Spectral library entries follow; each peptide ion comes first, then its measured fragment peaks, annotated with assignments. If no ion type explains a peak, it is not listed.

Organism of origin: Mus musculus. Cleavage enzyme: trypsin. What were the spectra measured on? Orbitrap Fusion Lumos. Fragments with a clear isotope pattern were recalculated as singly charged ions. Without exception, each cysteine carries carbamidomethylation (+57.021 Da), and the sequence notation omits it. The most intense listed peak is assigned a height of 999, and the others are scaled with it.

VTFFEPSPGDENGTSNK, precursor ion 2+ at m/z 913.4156
```text
	[183.112,58] [b2-H2O]
	[201.123,51] [b2]
	[249.124,84] [TF internal]
	[267.149,121] [FF-CO internal]
	[277.119,95] [FE internal]
	[295.145,97] [FF internal]
	[330.182,215] [b3-H2O]
	[348.192,92] [b3]
	[396.192,55] [TFF internal]
	[467.267,58] [a4]
	[495.266,30] [b4]
	[509.726,119] [y10^2+]
	[525.231,54] [TFFE internal]
	[601.761,38] [y12^2+]
	[620.301,36] [y6]
	[624.305,36] [b5]
	[749.345,63] [y7]
	[1000.442,32] [y10-H2O]
	[1001.432,52] [y10-NH3]
	[1018.443,369] [y10]
	[1105.471,73] [y11]
	[1184.511,83] [y12-H2O]
	[1185.495,76] [y12-NH3]
	[1202.528,999] [y12]
	[1313.559,61] [y13-H2O]
	[1331.569,62] [y13]
	[1478.634,47] [b14]
```
Probability: 99%